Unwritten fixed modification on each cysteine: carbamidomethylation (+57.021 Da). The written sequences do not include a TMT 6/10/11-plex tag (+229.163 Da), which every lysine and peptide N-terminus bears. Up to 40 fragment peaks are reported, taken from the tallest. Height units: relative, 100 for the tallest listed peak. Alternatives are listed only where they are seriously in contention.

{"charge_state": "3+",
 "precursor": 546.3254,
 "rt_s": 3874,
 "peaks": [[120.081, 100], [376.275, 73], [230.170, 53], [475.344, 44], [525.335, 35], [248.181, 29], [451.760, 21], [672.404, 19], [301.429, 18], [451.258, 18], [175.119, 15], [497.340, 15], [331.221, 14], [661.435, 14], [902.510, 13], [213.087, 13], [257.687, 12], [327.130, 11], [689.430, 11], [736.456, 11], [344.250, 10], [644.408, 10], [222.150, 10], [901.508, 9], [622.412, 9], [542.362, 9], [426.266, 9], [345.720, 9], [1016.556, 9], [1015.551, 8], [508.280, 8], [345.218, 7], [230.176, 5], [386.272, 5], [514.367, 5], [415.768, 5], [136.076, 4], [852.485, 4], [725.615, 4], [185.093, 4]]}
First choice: RGVFPDNFVK (very strong)
Modifications: only the fixed ones
Elemental formula: C71[13C]8H123N17[15N]2O18
Theoretical neutral mass: 1635.9503 Da
Precursor mass error: +2.5 ppm
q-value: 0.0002
Observed mass: 1635.954 Da
Matched peaks: 376.28 = y1, 475.34 = y2, 622.41 = y3, 736.46 = y4, 386.27 = b1, 222.15 = b2++, 542.36 = b3, 689.43 = b4, 345.22 = b4++, 901.51 = b6, 451.26 = b6++, 1015.55 = b7, 508.28 = b7++, 426.27 = b2-NH3, 525.34 = b3-NH3, 672.40 = b4-NH3, 514.37 = a3, 661.44 = a4, 185.09 = PD-CO internal, 213.09 = PD internal, 327.13 = PDN internal, 120.08 = imm. F, 230.17 = cleaved tag, 451.76 = b6++ M+1, 1016.56 = b7 M+1

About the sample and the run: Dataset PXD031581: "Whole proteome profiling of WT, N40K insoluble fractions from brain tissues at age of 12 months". This one is from Mus musculus. The sample: run type: fraction series; material: hippocampus; time: 12 months of age; extract: RIPA-insoluble fraction (8 M urea, 2% SDS); tmt mix: wild type and N40K transgenic; fraction: 25. Proteolysis was carried out with trypsin. Instrument = Q Exactive HF; fragmentation = HCD.